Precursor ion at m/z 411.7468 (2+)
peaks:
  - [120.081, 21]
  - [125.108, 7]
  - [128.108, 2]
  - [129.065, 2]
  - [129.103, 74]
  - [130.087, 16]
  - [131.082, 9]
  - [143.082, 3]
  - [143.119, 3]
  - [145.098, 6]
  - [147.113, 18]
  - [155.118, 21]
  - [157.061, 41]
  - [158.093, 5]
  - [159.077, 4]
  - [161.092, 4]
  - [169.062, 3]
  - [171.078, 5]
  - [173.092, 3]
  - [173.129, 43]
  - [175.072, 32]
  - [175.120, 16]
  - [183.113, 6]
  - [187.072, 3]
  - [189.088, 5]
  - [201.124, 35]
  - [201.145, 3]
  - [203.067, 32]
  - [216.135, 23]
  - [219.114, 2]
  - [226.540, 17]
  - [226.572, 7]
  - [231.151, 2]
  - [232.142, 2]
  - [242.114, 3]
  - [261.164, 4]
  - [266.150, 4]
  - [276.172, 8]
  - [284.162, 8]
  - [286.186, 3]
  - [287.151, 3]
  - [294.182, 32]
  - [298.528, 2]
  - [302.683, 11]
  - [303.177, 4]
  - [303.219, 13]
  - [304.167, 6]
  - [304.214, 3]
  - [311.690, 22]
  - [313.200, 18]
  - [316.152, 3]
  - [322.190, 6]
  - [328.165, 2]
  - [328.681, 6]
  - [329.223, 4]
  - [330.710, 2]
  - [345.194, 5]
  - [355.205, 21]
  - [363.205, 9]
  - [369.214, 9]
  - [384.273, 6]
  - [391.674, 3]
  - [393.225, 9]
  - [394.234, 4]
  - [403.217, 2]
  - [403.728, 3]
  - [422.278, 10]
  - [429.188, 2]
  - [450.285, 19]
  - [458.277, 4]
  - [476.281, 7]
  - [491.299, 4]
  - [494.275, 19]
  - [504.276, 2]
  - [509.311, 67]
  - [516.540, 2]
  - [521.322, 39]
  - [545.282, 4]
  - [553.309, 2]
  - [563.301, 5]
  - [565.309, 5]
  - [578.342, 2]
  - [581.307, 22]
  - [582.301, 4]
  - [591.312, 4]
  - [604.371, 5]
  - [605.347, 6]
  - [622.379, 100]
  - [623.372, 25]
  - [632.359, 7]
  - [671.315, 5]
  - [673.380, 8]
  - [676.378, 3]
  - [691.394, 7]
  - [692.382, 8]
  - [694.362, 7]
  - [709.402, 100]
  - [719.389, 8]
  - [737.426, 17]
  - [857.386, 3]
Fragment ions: 120.081 is imm. F | 129.103 is y1-H2O | 130.087 is y1-NH3 | 145.098 is internal TA-CO | 147.113 is y1 | 161.092 is internal ST-CO | 171.078 is internal ST-H2O | 173.092 is internal TA | 173.129 is a2 | 183.113 is b2-H2O | 189.088 is internal ST | 201.124 is b2 | 219.114 is internal AF | 261.164 is y4²⁺ | 284.162 is b3-H2O | 286.186 is y2-NH3 | 302.683 is y5-H2O²⁺ | 303.177 is y5-NH3²⁺ | 303.219 is y2 | 311.690 is y5²⁺ | 355.205 is y6²⁺ | 450.285 is y3 | 521.322 is y4 | 605.347 is y5-NH3 | 622.379 is y5 | 676.378 is b6 | 691.394 is y6-H2O | 692.382 is y6-NH3 | 709.402 is y6
Proposed peptide: LSTAFRK (0.99)
PTMs: none | Precursor error: +3.8 ppm | Share of listed intensity explained: 49% | Bond coverage: 6 of 6 | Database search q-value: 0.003 | Source protein: Beta-glucosidase-like glycosyl hydrolase (Ferpe_0440, H9UAN7) | Position in protein: 482-488 | Measured neutral mass: 821.479 Da
Likely interfering peptide: SDISKFK, 2+, precursor 412.73. Ions: 203.067 is b2 | 294.182 is y2 | 316.152 is b3 | 422.278 is y3 | 509.311 is y4 | 737.426 is y6

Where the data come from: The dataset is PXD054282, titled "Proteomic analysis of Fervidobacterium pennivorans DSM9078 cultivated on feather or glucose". The sample was taken from Fervidobacterium pennivorans DSM 9078. Conditions of this sample: strain: DSM 9078; genome: CP003260. Proteolysis: trypsin. Spectrometer: Orbitrap Exploris 480.